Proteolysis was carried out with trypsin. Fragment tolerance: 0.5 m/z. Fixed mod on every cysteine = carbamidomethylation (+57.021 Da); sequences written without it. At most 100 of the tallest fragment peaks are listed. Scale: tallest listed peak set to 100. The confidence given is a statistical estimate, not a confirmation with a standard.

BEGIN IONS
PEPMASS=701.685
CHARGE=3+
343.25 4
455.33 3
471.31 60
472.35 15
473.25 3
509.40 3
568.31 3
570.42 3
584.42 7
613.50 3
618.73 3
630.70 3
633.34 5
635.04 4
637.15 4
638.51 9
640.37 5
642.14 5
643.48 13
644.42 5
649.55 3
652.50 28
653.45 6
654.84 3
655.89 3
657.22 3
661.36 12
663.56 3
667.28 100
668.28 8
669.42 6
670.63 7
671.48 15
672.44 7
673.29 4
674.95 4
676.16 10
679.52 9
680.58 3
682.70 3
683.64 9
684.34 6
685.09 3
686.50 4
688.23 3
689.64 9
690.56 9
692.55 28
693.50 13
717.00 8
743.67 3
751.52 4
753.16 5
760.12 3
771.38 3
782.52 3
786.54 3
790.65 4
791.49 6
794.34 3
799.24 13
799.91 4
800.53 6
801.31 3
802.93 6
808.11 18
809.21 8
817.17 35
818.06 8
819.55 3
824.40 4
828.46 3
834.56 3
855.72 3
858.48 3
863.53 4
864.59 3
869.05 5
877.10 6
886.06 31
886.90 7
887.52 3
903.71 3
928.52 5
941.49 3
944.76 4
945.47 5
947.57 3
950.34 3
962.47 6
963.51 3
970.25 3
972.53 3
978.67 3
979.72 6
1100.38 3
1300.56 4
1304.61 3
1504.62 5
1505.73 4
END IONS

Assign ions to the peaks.
ion	m/z
y4	471.31
y5	584.42
y6	671.48
y7	799.24
y8	962.47
y11 2+	638.51
y12 2+	667.28
y16 2+	886.06
b7	771.38
b12	1304.61
b13 2+	717.00
b15 2+	817.17
b15-H2O 2+	808.11
y4 isotope	472.35
y6 isotope	672.44
y8 isotope	963.51

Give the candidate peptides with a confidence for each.
GFKPPDEGPSEYQSIPLNK
Reliability: confident, 99%
Other candidates: -

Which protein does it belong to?
COP9 signalosome complex subunit 5 (A0A8W8NYM8), residues 192 to 210 (not unique: other genes encoding it, 1).

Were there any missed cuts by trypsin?
No site was missed.